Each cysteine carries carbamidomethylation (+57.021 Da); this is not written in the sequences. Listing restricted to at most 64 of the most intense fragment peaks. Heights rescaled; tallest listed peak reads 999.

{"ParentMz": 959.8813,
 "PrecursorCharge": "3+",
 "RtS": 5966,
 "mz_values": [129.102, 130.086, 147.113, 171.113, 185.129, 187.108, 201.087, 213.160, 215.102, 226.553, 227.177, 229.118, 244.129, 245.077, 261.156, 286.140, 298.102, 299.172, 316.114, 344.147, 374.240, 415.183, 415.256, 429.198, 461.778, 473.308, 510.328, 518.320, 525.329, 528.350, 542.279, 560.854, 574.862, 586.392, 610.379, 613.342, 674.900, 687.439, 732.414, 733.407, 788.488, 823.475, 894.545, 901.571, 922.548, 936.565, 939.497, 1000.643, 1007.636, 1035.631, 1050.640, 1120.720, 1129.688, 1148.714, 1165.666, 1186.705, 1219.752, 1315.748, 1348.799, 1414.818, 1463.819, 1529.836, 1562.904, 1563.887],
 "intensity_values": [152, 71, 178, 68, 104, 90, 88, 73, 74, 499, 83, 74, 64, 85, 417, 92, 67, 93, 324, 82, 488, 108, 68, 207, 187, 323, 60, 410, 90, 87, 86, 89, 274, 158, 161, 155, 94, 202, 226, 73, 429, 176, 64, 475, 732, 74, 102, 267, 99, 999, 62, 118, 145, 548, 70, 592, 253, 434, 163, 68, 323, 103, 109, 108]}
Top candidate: VAQTGRPLVIIAEDVEGEVLTTLVLNK
Match probability: 99%
PTMs: none; Elemental formula: C128H221N33O41; Calculated mass: 2876.6223 Da; Bonds covered: 22 of 26; Protein match: Chaperonin GroEL (groL, A0ABX5QTC8); Observed mass: 2876.622 Da; Residues the ladder does not order: V1-A2, T4-R6, P7-L8
Explained peaks:
* 129.102 = y1-H2O
* 130.086 = y1-NH3
* 147.113 = y1
* 171.113 = b2
* 185.129 = IA internal
* 187.108 = DV-CO internal
* 201.087 = AE internal
* 213.160 = LV internal
* 215.102 = DV internal
* 227.177 = II internal
* 229.118 = VE internal
* 244.129 = y2-NH3
* 245.077 = ED internal
* 261.156 = y2
* 286.140 = VEG internal
* 298.102 = AED-H2O internal
* 299.172 = b3
* 316.114 = AED internal
* 344.147 = EDV internal
* 374.240 = y3
* 415.183 = AEDV internal
* 415.256 = VLTT internal
* 429.198 = IAED internal
* 461.778 = b9 2+
* 473.308 = y4
* 518.320 = b10 2+
* 574.862 = b11 2+
* 586.392 = y5
* 610.379 = b12 2+
* 613.342 = b6
* 674.900 = b13 2+
* 687.439 = y6
* 732.414 = b14 2+
* 788.488 = y7
* 823.475 = b8
* 901.571 = y8
* 922.548 = b9
* 939.497 = b18 2+
* 1000.643 = y9
* 1007.636 = a10
* 1035.631 = b10
* 1120.720 = a11
* 1129.688 = y10
* 1148.714 = b11
* 1186.705 = y11
* 1219.752 = b12
* 1315.748 = y12
* 1348.799 = b13
* 1414.818 = y13
* 1463.819 = b14
* 1529.836 = y14
* 1562.904 = b15

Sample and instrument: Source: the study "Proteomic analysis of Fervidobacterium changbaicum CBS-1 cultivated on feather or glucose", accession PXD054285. The sample is from Fervidobacterium changbaicum. Sample conditions: strain: CBS-1; genome: CP026721. The digest was prepared with trypsin. Spectra were acquired on Orbitrap Exploris 480.